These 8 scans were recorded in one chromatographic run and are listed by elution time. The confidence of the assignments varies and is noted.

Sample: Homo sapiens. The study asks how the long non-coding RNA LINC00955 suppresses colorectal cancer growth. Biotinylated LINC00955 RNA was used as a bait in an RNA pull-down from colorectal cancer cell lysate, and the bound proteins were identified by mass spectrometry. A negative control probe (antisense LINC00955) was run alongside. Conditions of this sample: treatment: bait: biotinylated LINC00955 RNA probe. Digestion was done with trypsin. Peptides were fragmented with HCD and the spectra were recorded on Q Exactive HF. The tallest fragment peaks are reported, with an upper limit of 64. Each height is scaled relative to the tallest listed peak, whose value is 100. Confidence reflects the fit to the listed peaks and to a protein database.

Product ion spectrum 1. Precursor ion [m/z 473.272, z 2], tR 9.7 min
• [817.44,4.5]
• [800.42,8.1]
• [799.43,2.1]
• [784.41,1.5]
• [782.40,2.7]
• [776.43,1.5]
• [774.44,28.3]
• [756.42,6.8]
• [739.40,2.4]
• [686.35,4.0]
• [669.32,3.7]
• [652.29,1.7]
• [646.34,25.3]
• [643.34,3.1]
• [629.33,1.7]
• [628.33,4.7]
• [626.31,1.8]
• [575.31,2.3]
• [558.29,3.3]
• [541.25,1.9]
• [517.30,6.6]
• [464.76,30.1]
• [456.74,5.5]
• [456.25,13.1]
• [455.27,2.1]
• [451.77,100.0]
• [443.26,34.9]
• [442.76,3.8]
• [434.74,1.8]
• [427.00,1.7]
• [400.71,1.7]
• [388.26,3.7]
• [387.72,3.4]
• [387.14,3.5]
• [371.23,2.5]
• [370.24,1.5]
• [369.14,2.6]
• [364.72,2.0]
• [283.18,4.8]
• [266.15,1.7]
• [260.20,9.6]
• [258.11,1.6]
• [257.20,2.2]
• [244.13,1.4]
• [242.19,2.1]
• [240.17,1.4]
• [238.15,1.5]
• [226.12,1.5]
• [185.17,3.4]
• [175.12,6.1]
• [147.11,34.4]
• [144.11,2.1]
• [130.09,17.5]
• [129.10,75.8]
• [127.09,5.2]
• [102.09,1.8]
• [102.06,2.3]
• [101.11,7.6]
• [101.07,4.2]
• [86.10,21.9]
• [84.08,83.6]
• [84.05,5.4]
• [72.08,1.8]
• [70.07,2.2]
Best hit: K(+43.01)KEEQLK
Confidence: fair, 75%
Other candidates: KK(+43.01)EEQLK (speculative, 10%); (+43.01)-KKEEQLK (speculative, 10%)
The peaks do not settle the modification site.
Fragment assignments, taking the likeliest candidate:
imm E-H2O: 84.05
imm K-NH3: 84.08
imm L/I: 86.10
imm Q: 101.07
imm K: 101.11
imm E: 102.06
y1-H2O: 129.10
y1-NH3: 130.09
a1: 144.11
y1: 147.11
y2-H2O: 242.19
y2: 260.20
b2-NH3: 283.18
y3-H2O: 370.24
y3-NH3: 371.23
y6++: 387.72
prec-NH3++: 464.76
y4: 517.30
b4: 558.29
y5-H2O: 628.33
y5: 646.34
b5-NH3: 669.32
b5: 686.35
y6-H2O: 756.42
y6: 774.44
b6-NH3: 782.40
b6: 799.43

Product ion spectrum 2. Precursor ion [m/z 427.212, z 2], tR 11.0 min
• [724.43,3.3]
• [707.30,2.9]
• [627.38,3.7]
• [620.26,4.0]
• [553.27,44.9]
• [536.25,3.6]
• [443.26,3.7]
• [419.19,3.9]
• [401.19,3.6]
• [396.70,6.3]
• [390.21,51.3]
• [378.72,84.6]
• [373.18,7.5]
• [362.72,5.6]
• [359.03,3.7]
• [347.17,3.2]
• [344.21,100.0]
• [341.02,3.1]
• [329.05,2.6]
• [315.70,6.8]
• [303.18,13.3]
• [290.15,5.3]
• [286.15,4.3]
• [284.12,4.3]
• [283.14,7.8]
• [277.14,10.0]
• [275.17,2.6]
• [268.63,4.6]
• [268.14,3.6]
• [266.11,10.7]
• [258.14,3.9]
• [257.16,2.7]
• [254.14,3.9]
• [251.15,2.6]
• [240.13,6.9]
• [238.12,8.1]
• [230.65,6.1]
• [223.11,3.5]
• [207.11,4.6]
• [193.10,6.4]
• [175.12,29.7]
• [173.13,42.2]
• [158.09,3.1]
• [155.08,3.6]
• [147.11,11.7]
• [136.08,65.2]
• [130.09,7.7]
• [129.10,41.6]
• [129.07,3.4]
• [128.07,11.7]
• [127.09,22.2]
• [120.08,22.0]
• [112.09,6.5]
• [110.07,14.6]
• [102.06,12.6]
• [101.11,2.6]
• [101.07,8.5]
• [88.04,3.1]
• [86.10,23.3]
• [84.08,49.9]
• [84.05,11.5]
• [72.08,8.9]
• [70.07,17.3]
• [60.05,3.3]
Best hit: no confident match

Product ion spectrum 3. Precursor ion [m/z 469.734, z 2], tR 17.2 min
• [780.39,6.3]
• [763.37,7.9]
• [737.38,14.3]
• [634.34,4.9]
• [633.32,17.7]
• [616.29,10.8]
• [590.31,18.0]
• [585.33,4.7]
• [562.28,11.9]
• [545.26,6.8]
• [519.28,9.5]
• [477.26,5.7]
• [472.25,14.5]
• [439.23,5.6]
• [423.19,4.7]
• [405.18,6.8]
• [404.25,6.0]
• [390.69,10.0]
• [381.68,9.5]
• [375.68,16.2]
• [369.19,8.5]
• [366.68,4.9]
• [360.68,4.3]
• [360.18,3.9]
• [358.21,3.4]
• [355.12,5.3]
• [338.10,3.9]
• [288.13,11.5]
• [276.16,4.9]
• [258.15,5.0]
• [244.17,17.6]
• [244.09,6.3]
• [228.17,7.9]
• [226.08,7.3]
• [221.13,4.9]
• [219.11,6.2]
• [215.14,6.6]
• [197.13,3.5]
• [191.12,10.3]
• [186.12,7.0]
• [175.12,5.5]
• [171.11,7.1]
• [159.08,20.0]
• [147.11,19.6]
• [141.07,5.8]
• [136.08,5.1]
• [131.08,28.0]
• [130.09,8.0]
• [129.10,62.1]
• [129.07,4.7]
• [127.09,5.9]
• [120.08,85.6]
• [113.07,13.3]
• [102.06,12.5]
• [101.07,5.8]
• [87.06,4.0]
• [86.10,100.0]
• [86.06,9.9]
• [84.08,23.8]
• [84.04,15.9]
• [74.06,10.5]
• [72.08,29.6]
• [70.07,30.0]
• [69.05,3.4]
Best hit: GTFADK(+43.01)EK
Confidence: tentative, 40%
Fragment assignments:
imm T: 74.06
imm E-H2O: 84.04
imm K-NH3: 84.08
imm E: 102.06
imm F: 120.08
y1-H2O: 129.10
y1-NH3: 130.09
a2: 131.08
b2-H2O: 141.07
y1: 147.11
b2: 159.08
y2-H2O: 258.15
y2: 276.16
b3-H2O: 288.13
y4-NH3: 545.26
y4: 562.28
y5-NH3: 616.29
y5: 633.32
y6-NH3: 763.37
y6: 780.39

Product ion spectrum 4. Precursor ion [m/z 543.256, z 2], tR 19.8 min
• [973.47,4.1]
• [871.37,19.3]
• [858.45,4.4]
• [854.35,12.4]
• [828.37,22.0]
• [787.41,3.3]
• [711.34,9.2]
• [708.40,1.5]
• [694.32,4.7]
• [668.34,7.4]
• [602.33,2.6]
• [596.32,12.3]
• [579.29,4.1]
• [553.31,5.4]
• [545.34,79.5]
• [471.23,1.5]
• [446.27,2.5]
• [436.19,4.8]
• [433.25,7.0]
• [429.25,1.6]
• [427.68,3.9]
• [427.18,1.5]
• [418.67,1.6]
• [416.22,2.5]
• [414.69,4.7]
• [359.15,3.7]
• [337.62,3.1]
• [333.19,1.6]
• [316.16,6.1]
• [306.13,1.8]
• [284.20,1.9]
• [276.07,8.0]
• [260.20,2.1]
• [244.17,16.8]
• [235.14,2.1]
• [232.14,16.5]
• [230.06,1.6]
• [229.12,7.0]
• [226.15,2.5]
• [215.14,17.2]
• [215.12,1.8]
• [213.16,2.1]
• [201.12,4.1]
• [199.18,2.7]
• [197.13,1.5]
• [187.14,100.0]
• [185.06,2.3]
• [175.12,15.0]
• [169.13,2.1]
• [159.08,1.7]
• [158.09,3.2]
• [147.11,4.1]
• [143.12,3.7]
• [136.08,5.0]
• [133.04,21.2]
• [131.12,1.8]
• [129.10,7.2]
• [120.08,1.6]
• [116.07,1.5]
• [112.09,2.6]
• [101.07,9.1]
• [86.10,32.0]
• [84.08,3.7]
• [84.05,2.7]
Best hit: TLC(+57.02)DYSK(+43.01)R
Confidence: good, 85%
Modified residues: carbamidomethylation on C3 and carbamylation on K7
Backbone bonds with an ion: 5 of 7
Fragment assignments:
imm L/I: 86.10
imm R-NH3: 112.09
imm C(cam): 133.04
imm Y: 136.08
y1-NH3: 158.09
y1: 175.12
a2: 187.14
b2-H2O: 197.13
b2: 215.14
internal C(+57.02)D: 276.07
y3-NH3: 416.22
y6-H2O++: 427.18
y6-NH3++: 427.68
y3: 433.25
y6++: 436.19
y4-NH3: 579.29
y4: 596.32
y5-NH3: 694.32
y5: 711.34
y6-NH3: 854.35
y6: 871.37

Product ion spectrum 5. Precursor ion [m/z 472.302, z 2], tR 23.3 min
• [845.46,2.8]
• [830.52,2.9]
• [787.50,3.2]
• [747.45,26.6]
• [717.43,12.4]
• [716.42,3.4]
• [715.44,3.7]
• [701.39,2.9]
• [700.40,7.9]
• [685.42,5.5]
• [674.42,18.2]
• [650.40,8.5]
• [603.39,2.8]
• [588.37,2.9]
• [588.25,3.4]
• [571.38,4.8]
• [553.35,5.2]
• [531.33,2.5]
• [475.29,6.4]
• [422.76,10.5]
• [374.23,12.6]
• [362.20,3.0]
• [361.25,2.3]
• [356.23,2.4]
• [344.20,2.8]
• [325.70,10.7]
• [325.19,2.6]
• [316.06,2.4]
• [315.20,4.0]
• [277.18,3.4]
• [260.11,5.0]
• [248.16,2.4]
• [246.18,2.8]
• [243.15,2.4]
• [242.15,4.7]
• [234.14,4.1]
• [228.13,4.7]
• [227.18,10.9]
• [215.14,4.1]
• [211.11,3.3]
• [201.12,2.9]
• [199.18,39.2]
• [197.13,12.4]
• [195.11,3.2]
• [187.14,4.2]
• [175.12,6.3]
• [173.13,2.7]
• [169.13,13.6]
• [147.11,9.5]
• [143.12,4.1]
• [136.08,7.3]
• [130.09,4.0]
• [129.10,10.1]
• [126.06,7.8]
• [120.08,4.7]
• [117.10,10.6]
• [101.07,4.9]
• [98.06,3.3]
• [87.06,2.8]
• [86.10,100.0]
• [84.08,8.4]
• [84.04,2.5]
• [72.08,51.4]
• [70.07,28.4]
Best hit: IIAK(+43.01)LQSK
Confidence: fair, 70%
Fragment assignments:
imm Q-NH3: 84.04
imm K-NH3: 84.08
imm L/I: 86.10
imm Q: 101.07
y1-H2O: 129.10
y1-NH3: 130.09
y1: 147.11
a2: 199.18
b2: 227.18
y2: 234.14
internal IAK(+43.01): 356.23
y3: 362.20
y4: 475.29
y6-NH3: 700.40
y6: 717.43
y7: 830.52

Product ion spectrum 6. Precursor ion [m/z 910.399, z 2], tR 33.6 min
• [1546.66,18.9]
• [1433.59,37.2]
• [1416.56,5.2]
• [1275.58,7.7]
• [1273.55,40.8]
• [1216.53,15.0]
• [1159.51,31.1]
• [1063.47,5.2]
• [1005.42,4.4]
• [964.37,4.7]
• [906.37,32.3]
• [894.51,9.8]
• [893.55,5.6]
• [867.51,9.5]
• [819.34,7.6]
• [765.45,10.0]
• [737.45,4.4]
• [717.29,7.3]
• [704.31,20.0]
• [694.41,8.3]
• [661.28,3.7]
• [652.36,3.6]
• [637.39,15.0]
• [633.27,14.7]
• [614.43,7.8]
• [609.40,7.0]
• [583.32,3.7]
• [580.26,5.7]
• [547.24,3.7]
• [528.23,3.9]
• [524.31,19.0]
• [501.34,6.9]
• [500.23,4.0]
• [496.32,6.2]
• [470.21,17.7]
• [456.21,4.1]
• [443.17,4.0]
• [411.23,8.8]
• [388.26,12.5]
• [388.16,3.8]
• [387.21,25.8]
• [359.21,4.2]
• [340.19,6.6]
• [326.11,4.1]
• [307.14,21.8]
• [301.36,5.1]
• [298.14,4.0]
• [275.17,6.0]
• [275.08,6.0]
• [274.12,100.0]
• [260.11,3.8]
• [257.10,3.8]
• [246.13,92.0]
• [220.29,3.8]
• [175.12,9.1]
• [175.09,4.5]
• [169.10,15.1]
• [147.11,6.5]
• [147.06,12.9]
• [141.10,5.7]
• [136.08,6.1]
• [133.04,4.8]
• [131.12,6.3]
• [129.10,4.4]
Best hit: C(+71.04)VIC(+57.02)GGPGVSDAYYC(+57.02)K
Confidence: fair, 70%
Fragment assignments:
y1-H2O: 129.10
imm C(cam): 133.04
imm Y: 136.08
a1: 147.06
y1: 147.11
a2: 246.13
b2: 274.12
internal C(+57.02)GG: 275.08
y2: 307.14
a3: 359.21
b3: 387.21
internal IC(+57.02)GG: 388.16
internal PGVSD: 456.21
y3: 470.21
b4: 547.24
y10++: 580.26
y4: 633.27
b6: 661.28
y5: 704.31
y13++: 717.29
y6: 819.34
y7: 906.37
y10: 1159.51
y11: 1216.53
y12: 1273.55
y13-NH3: 1416.56
y13: 1433.59
y14: 1546.66

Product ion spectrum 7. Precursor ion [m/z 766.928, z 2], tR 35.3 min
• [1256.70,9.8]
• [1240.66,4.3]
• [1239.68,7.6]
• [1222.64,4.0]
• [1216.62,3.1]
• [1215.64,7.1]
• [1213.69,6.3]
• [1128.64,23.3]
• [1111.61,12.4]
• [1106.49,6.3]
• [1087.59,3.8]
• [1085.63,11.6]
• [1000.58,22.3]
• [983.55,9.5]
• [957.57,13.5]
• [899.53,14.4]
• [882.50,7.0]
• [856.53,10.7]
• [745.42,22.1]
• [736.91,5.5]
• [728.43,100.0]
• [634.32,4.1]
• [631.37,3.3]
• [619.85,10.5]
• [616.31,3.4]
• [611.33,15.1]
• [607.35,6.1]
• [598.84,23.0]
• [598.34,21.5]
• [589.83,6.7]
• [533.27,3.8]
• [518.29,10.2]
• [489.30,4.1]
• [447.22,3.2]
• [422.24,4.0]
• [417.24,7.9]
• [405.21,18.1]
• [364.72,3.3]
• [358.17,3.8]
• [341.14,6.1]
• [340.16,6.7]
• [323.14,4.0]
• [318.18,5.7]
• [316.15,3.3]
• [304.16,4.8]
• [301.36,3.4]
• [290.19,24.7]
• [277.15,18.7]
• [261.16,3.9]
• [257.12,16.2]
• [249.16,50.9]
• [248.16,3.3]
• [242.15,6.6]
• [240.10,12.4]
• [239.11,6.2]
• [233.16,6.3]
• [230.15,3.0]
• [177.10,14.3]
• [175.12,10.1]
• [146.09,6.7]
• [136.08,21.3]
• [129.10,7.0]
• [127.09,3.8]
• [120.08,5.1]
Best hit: YIQQTK(+43.01)PLTLER
Confidence: good, 90%
Modified residues: carbamylation on K6
Backbone bonds with an ion: 10 of 11
Fragment assignments:
imm Y: 136.08
y1: 175.12
internal IQ: 242.15
a2: 249.16
internal QQ: 257.12
b2: 277.15
y2: 304.16
internal QQT-H2O: 340.16
internal QQT: 358.17
y6++: 364.72
b3: 405.21
y3: 417.24
y4: 518.29
b4: 533.27
b5-H2O: 616.31
y10-H2O++: 619.85
y5: 631.37
b5: 634.32
y6: 728.43
y7-NH3: 882.50
y7: 899.53
y8-NH3: 983.55
y8: 1000.58
y9-NH3: 1111.61
y9: 1128.64
y10: 1256.70

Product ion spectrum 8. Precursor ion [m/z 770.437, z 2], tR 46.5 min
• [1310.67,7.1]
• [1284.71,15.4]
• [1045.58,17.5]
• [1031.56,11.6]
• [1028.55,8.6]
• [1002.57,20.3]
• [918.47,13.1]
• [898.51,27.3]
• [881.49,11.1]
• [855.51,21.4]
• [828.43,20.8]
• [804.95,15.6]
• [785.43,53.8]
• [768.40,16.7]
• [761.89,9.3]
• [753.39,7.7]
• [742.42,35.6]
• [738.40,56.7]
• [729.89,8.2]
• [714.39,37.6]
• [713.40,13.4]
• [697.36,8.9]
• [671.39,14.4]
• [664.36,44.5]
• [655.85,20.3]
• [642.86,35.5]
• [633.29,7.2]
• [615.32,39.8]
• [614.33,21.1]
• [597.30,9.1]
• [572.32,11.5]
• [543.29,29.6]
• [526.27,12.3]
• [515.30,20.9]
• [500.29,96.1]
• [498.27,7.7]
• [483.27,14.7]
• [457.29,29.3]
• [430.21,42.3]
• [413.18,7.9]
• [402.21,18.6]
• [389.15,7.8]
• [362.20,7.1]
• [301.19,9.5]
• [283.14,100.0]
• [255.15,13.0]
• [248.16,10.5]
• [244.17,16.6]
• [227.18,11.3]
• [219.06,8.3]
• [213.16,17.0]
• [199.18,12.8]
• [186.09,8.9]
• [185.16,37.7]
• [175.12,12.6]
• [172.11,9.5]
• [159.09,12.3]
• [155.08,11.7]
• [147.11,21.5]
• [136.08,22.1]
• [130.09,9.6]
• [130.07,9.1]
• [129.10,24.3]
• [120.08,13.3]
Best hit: IVPGQFLAVDPK(+43.01)GR
Confidence: good, 85%
Modified residues: carbamylation on K12
Backbone bonds with an ion: 8 of 13
Fragment assignments:
imm F: 120.08
y1: 175.12
a2: 185.16
b2: 213.16
internal PGQ: 283.14
internal PGQF: 430.21
y4-NH3: 483.27
y4: 500.29
internal PGQFL: 543.29
internal PGQFLA: 614.33
y5: 615.32
y12-NH3++: 655.85
y12++: 664.36
y6-NH3: 697.36
y6: 714.39
y7-NH3: 768.40
y7: 785.43
y8-NH3: 881.49
y8: 898.51
y9-NH3: 1028.55
y9: 1045.58